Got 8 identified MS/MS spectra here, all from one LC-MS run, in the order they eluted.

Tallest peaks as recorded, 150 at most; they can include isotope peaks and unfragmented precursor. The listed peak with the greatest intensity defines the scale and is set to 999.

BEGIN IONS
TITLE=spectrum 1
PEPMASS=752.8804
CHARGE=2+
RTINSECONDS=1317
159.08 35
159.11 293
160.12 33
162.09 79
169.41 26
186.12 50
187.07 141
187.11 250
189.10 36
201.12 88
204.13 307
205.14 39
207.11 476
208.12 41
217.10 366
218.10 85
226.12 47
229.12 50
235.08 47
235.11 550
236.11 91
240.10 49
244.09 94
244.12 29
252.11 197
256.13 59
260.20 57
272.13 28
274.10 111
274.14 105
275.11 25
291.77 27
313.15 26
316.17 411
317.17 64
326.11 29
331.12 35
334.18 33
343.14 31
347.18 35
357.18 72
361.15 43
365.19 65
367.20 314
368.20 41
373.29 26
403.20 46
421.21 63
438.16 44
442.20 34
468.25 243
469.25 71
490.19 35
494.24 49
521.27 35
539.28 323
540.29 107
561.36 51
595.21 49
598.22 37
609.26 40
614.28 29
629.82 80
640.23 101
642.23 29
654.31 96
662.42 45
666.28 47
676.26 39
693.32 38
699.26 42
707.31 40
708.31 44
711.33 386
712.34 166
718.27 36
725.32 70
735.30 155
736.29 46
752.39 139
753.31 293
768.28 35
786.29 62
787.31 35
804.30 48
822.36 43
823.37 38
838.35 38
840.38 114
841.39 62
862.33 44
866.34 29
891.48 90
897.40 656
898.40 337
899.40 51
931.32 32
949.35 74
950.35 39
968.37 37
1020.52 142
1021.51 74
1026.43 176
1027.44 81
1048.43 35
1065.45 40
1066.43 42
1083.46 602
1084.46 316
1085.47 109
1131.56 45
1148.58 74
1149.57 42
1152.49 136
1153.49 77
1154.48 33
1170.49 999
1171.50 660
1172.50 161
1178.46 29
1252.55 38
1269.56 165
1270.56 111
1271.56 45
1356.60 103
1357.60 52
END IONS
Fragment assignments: y2 at 260.20 | y3 at 373.29 | y5 at 561.36 | y6 at 662.42 | y8 at 891.48 | y9 at 1020.52 | y10 at 1148.58 | b2 at 229.12 | b3 at 357.18 | b5 at 614.28 | y10-NH3 at 1131.56 | y11-H2O^2+ at 629.82 | a2 at 201.12
Match: LDQQEDNTSTILK
Confidence: 0.90
Other contenders: none close
Theoretical neutral mass: 1503.7417 Da
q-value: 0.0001
Likely co-fragmented peptide: FSVSGEGEGDATYGK [z=2] - y2 at 204.13 | b2 at 235.11 | b3 at 334.18 | y3 at 367.20 | b4 at 421.21 | y4 at 468.25 | y5 at 539.28 | y6 at 654.31 | y7 at 711.33 | y8 at 840.38 | y9 at 897.40 | y11 at 1083.46 | y12 at 1170.49 | y13 at 1269.56 | y14 at 1356.60

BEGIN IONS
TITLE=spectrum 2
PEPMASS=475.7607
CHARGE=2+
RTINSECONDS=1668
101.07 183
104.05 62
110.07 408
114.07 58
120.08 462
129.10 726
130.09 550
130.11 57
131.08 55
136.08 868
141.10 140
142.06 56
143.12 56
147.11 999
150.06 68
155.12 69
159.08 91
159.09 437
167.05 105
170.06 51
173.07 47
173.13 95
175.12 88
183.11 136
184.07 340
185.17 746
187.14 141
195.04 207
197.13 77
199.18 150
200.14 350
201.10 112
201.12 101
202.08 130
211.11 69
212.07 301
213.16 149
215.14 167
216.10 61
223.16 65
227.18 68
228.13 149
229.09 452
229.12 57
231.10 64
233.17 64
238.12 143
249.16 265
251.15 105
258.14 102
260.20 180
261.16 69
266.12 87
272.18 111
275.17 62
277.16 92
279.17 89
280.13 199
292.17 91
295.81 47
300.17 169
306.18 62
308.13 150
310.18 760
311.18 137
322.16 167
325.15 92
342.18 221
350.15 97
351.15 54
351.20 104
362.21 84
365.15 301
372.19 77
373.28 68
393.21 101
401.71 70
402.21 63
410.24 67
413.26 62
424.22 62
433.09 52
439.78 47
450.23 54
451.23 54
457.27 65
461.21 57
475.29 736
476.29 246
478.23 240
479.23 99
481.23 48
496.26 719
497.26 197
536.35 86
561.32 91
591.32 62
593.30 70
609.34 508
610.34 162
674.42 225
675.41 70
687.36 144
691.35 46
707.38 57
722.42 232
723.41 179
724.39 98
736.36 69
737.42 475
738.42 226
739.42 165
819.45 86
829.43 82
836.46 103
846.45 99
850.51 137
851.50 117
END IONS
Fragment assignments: y1 at 147.11 | y2 at 310.18 | y3 at 496.26 | y4 at 609.34 | y5 at 722.42 | y6 at 836.46 | b2 at 229.09 | b3 at 342.18 | y1-H2O at 129.10 | y1-NH3 at 130.09 | y2-H2O at 292.17 | y6-NH3 at 819.45 | b2-NH3 at 212.07 | b3-NH3 at 325.15 | a2 at 201.10 | int. LIW at 413.26 | imm. Y at 136.08 | imm. W at 159.09 | y1-H2O M+1 at 130.11 | y3 M+1 at 497.26 | y4 M+1 at 610.34
Match: NNLIWYK
Confidence: 0.99
Other contenders: none close
Theoretical neutral mass: 949.5022 Da
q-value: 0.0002

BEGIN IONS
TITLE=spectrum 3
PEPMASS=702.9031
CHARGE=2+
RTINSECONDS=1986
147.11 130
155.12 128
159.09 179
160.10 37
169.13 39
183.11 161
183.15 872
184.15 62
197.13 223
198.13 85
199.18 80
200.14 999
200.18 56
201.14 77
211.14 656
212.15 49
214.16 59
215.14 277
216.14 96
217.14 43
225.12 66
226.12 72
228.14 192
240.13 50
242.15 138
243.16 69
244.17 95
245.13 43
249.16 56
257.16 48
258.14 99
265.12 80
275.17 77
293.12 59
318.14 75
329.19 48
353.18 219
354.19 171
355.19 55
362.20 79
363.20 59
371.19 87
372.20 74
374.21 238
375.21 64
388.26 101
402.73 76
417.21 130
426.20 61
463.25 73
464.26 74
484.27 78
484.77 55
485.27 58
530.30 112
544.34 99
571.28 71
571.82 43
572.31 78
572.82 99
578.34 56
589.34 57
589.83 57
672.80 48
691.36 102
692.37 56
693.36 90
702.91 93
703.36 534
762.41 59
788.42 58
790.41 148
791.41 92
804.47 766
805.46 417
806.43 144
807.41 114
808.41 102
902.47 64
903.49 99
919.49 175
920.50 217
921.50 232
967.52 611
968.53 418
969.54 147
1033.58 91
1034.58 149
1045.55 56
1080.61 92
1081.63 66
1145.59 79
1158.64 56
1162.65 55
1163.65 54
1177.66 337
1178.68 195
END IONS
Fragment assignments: y1 at 147.11 | y2 at 275.17 | y3 at 388.26 | y5 at 544.34 | y7 at 804.47 | y7^2+ at 402.73 | y8 at 967.52 | y8^2+ at 484.27 | y9 at 1080.61 | y10 at 1177.66 | y10^2+ at 589.34 | b2 at 228.14 | y2-H2O at 257.16 | y2-NH3 at 258.14 | a2 at 200.14 | int. PYG at 318.14 | int. PIY at 374.21 | int. PYGV at 417.21 | int. PYGVI at 530.30 | a2 M+1 at 201.14 | int. PIY M+1 at 375.21 | y8^2+ M+1 at 484.77 | y8^2+ M+2 at 485.27 | y7 M+1 at 805.46 | y8 M+1 at 968.53
Match: NIPIYPYGVIQK
Confidence: 0.99
Other contenders: none close
Theoretical neutral mass: 1403.7813 Da
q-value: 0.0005

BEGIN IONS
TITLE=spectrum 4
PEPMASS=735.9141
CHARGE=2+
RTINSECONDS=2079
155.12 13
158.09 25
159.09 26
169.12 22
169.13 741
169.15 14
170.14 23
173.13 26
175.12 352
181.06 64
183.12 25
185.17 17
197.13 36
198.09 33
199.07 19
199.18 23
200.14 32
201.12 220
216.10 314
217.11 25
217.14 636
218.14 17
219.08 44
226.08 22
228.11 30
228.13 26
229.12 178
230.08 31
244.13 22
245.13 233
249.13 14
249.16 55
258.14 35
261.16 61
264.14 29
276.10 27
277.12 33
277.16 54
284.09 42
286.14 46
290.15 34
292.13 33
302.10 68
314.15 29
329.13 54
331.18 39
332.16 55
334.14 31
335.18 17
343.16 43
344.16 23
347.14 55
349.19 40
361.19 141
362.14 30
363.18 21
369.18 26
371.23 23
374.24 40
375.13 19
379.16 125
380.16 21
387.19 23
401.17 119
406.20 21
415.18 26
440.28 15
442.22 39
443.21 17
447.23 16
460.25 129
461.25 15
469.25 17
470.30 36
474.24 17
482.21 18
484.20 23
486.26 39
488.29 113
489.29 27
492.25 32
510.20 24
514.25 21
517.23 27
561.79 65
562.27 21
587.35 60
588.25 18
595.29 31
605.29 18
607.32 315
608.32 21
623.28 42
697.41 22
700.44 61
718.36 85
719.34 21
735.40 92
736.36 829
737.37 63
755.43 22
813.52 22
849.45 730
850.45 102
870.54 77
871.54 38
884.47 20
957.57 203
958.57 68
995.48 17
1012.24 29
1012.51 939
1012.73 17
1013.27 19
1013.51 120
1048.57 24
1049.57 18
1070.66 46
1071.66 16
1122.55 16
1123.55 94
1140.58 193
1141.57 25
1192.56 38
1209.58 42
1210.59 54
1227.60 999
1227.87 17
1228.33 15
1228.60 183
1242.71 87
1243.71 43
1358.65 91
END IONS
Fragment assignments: y2 at 261.16 | y3 at 374.24 | y4 at 488.29 | y5 at 587.35 | y6 at 700.44 | y7 at 813.52 | y8 at 870.54 | y9 at 957.57 | y10 at 1070.66 | y12 at 1242.71 | b2 at 229.12 | b3 at 286.14 | b4 at 401.17 | b5 at 514.25 | b9 at 884.47 | y2-NH3 at 244.13 | a2 at 201.12 | a3 at 258.14 | a5 at 486.26 | y4 M+1 at 489.29 | y8 M+1 at 871.54 | y9 M+1 at 958.57 | y10 M+1 at 1071.66 | y12 M+1 at 1243.71
Match: VEGDISGLLVNINK
Confidence: 0.90
Other contenders: none close
Theoretical neutral mass: 1469.8090 Da
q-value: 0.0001
Likely co-fragmented peptide: LMSQYIEFVADR [z=2] - y1 at 175.12 | b2 at 245.13 | y2 at 290.15 | b3 at 332.16 | y4 at 460.25 | y5 at 607.32 | b5 at 623.28 | y6 at 736.36 | y7 at 849.45 | y8 at 1012.51 | y9 at 1140.58 | y10 at 1227.60 | y11 at 1358.65

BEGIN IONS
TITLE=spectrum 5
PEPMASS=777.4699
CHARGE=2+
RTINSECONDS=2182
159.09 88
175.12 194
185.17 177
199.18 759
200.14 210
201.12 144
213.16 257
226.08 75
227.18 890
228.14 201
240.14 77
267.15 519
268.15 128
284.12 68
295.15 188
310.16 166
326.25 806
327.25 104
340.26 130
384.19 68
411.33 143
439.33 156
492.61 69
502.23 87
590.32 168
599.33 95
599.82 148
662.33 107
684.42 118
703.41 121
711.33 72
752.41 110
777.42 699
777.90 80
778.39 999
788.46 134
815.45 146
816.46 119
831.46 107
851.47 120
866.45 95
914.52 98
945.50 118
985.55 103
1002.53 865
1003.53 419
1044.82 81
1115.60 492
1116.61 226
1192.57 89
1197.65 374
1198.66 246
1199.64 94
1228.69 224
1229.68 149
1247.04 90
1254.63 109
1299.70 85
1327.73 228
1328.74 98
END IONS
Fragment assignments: y5 at 590.32 | y6 at 703.41 | y7 at 831.46 | y8 at 945.50 | y9 at 1002.53 | y10 at 1115.60 | y11 at 1228.69 | b2 at 227.18 | b3 at 326.25 | b4 at 439.33 | a2 at 199.18 | a4 at 411.33 | int. IV-CO at 185.17 | int. IN-CO at 200.14 | int. IV at 213.16 | int. IN at 228.14 | b3 M+1 at 327.25 | y9 M+1 at 1003.53 | y10 M+1 at 1116.61 | y11 M+1 at 1229.68
Match: LIVLLGNQINSEIK
Confidence: 0.99
Other contenders: none close
Theoretical neutral mass: 1552.9188 Da
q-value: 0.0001

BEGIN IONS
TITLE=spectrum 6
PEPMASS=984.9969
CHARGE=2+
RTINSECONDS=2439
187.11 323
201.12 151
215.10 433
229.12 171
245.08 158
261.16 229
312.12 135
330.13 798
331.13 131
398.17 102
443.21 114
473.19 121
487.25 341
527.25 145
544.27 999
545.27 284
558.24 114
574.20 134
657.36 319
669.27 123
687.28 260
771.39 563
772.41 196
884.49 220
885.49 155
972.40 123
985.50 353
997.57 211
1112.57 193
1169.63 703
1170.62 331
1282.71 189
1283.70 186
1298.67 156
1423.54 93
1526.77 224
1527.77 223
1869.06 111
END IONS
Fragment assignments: y2 at 261.16 | y4 at 487.25 | y5 at 544.27 | y6 at 657.36 | y7 at 771.39 | y8 at 884.49 | y9 at 997.57 | y11 at 1169.63 | y12 at 1282.71 | y14 at 1526.77 | b2 at 215.10 | b3 at 330.13 | b4 at 443.21 | b5 at 558.24 | b6 at 687.28 | b9 at 972.40 | y5-NH3 at 527.25 | b3-H2O at 312.12 | b6-H2O at 669.27 | a2 at 187.11 | int. DI-CO at 201.12 | int. DI at 229.12 | int. DE at 245.08 | int. GPEN at 398.17 | int. DIDE at 473.19 | b3 M+1 at 331.13 | y5 M+1 at 545.27 | y8 M+1 at 885.49 | y11 M+1 at 1170.62 | y12 M+1 at 1283.70 | y14 M+1 at 1527.77
Match: DVDIDELGDIINIGPENK
Confidence: 0.99
Other contenders: none close
Theoretical neutral mass: 1967.9688 Da
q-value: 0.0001

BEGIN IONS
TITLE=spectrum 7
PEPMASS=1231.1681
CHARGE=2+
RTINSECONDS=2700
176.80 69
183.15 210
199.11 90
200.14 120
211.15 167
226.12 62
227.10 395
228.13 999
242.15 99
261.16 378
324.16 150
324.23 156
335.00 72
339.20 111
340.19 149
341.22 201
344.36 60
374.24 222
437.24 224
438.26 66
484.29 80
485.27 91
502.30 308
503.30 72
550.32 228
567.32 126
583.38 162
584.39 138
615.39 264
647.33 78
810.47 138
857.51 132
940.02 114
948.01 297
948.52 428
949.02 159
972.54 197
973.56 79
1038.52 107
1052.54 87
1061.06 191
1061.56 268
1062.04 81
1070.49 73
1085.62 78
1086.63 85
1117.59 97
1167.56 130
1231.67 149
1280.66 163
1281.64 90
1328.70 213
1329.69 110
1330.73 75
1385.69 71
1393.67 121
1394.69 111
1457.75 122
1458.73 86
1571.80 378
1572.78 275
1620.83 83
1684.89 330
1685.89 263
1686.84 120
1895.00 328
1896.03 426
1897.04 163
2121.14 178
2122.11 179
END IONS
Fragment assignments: y2 at 261.16 | y3 at 374.24 | y4 at 502.30 | y5 at 615.39 | y7 at 857.51 | y8 at 972.54 | y9 at 1085.62 | y11 at 1328.70 | y12 at 1457.75 | y13 at 1571.80 | y14 at 1684.89 | y16 at 1895.00 | y16^2+ at 948.01 | y18 at 2121.14 | y18^2+ at 1061.06 | y19^2+ at 1117.59 | b2 at 228.13 | b3 at 341.22 | b5 at 567.32 | y4-NH3 at 485.27 | y18-NH3^2+ at 1052.54 | b6-NH3 at 647.33 | a2 at 200.14 | int. LP-CO at 183.15 | int. PE-CO at 199.11 | int. LP at 211.15 | int. PE at 227.10 | int. IQ at 242.15 | int. PEP at 324.16 | int. PIL at 324.23 | int. LPE at 340.19 | int. LPEP at 437.24 | y16^2+ M+1 at 948.52 | y16^2+ M+2 at 949.02 | y18^2+ M+1 at 1061.56 | y9 M+1 at 1086.63 | y14 M+1 at 1685.89
Match: LNLPEPILNENEIDEIIQINK
Confidence: 0.99
Other contenders: none close
Theoretical neutral mass: 2460.3112 Da
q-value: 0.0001

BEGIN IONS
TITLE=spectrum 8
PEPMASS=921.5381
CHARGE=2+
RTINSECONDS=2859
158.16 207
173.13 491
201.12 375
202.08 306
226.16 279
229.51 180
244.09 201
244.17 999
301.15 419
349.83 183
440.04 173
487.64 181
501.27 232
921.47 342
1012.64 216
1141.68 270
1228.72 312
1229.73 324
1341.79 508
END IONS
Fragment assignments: y2 at 244.17 | y9 at 1012.64 | y10 at 1141.68 | y11 at 1228.72 | y12 at 1341.79 | b2 at 201.12 | b5 at 501.27 | y2-H2O at 226.16 | a2 at 173.13 | int. SN at 202.08 | int. VSN at 301.15 | y11 M+1 at 1229.73
Match: TVSNVLSETIQSILIPK
Confidence: 0.90
Other contenders: none close
Theoretical neutral mass: 1841.0510 Da
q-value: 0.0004

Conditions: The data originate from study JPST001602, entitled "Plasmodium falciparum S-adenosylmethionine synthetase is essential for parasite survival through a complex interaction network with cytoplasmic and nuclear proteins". Experimental condition: organism: Plasmodium falciparum; strain: NF54; extract: streptavidin pull-down of biotinylated proteins; method: nanoLC-MS/MS Orbitrap Exploris 480 DDA positive mode. Proteolytic enzyme: trypsin. The fragments were produced by HCD.